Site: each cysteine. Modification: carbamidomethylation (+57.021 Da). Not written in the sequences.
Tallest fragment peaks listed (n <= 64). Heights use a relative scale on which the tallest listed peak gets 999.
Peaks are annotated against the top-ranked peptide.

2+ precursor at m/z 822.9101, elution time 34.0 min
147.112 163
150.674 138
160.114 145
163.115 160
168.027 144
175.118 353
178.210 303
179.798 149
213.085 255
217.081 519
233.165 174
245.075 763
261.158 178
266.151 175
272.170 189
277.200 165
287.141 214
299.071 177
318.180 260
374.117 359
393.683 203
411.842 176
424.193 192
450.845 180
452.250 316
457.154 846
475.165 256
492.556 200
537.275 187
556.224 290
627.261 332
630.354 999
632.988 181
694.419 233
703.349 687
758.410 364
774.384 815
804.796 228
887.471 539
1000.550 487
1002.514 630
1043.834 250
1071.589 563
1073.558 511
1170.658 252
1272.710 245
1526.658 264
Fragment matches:
y1: 147.112
a2: 217.081
b2: 245.075
b3: 374.117
y4: 452.250
b4-H2O: 457.154
b4: 475.165
b5-H2O: 556.224
b6-H2O: 627.261
y7: 703.349
y8: 774.384
y9: 887.471
y10: 1000.550
y11: 1071.589
y12: 1170.658
Likeliest peptide: DEETVALIAGGHTFGK
P(correct): 0.99
Modifications: none | Molecular formula: C72H113N19O25 | Precursor error: -6.0 ppm | Explained intensity: 47% | Bonds covered: 10 of 15 | Species: Flavobacterium johnsoniae | Precursor neutral mass: 1643.806 Da | Order not shown by the fragments: D1-E2, G10-H12, T13-G15

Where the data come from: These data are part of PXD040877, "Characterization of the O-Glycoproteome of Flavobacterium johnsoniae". The sample analysed here came from Flavobacterium johnsoniae UW101. Conditions of this sample: strain: UW101; material: soluble fraction; extract: SDS-PAGE gel bands, trypsin digest. Digest: trypsin. Instrument: Orbitrap Fusion Lumos.